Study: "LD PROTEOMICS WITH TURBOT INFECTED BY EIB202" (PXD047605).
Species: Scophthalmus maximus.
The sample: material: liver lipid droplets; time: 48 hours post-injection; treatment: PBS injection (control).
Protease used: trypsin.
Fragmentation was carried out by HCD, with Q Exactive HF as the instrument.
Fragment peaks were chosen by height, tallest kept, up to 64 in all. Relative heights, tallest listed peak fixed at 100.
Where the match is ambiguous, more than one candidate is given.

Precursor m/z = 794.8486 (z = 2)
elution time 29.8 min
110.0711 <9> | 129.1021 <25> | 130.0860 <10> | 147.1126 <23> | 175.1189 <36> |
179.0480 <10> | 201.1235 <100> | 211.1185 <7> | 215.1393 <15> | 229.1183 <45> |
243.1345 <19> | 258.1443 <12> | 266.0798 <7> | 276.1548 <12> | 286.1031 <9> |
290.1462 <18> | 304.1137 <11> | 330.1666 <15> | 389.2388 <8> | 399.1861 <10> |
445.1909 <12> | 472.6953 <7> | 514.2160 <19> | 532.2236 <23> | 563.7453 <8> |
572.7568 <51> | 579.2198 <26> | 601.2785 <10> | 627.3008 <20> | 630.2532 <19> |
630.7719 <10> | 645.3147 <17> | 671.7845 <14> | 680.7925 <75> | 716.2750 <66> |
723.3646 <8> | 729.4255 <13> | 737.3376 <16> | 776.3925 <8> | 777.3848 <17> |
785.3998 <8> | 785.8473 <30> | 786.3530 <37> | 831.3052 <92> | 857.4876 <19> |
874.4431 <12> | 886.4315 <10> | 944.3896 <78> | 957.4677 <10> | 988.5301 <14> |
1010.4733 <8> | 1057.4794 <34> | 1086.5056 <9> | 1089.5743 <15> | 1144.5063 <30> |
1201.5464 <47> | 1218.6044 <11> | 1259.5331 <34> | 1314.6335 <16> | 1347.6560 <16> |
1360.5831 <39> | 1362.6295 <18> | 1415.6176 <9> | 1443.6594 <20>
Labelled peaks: 175.1189 y1+, 290.1462 y2+, 579.2198 y4+, 716.2750 y5+, 831.3052 y6+, 944.3896 y7+, 472.6953 y7++, 1057.4794 y8+, 1144.5063 y9+, 572.7568 y9++, 1259.5331 y10+, 1360.5831 y11+, 680.7925 y11++, 737.3376 y12++, 229.1183 b2+, 330.1666 b3+, 445.1909 b4+, 532.2236 b5+, 645.3147 b6+, 1010.4733 b9+, 563.7453 y9-H2O++, 671.7845 y11-H2O++, 514.2160 b5-H2O+, 627.3008 b6-H2O+, 201.1235 a2+, 785.8473 prec-H2O++, 215.1393 int(IT), 286.1031 int(TDS-H2O), 304.1137 int(TDS), 110.0711 imm(H), 786.3530 prec-H2O++ isotope
Best candidate: DITDSLIDHC[Carbamidomethyl]EDR (confidence 99%)
PTMs: carbamidomethylation on C10
Elemental formula: C63H101N19O27S
Theoretical neutral mass: 1587.6835 Da
Precursor error: -0.5 ppm
Bond coverage: 11 of 12
Observed mass: 1587.683 Da
Stretches of unproven order: C10-E11